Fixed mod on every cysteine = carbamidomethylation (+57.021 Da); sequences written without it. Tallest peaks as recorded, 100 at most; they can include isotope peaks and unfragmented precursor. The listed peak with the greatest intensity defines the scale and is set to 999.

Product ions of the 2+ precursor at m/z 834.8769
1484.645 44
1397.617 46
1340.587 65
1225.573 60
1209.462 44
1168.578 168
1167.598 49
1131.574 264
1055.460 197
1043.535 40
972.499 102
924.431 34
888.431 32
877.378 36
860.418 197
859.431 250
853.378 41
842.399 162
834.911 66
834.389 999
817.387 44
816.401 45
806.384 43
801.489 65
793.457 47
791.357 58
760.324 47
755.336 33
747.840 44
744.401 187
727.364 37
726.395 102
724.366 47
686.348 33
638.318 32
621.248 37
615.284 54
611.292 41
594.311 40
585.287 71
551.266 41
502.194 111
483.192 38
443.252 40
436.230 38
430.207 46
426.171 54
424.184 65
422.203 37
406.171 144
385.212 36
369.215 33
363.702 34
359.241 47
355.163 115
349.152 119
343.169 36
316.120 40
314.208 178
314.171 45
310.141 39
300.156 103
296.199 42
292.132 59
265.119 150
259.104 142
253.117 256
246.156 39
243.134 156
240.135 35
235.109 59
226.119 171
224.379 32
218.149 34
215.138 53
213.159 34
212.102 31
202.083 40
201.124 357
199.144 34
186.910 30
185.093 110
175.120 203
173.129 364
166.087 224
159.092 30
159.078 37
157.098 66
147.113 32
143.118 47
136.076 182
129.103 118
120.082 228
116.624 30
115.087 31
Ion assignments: 120.082: immonium F; 157.098: a2; 175.120: y1; 185.093: b2; 483.192: b6-H2O; 724.366: y6; 791.357: y15^2; 1055.460: y9; 1225.573: y11; 1340.587: y12; 1397.617: y13; 1484.645: y14
Proposed sequence: SPSGN[+0.9840]GLSDESSFLDR (0.90)
PTMs: deamidation on N5
Chemical formula: C68H105N19O30
Theoretical neutral mass: 1667.7275 Da
Error: +7.1 ppm
Explained intensity: 13%
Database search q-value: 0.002
Protein: MAP kinase kinase kinase (SMACR_02801, A0A8S9A2N4)
Taxon: Sordaria macrospora
Stretches of unproven order: G6-L7, S8-E10, S11-D15

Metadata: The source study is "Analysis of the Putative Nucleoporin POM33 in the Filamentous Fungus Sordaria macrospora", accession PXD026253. The sample is from Sordaria macrospora. Experimental condition: material: mycelium; medium: biomalt maize medium (BMM), liquid; time: 3 days growth; extract: anti-TagRFP-T pulldown, in-gel tryptic digest. Cleaved with trypsin. Note that the instrument was Q Exactive HF. Fragment peaks have been charge-reduced to 1+ wherever their charge could be determined.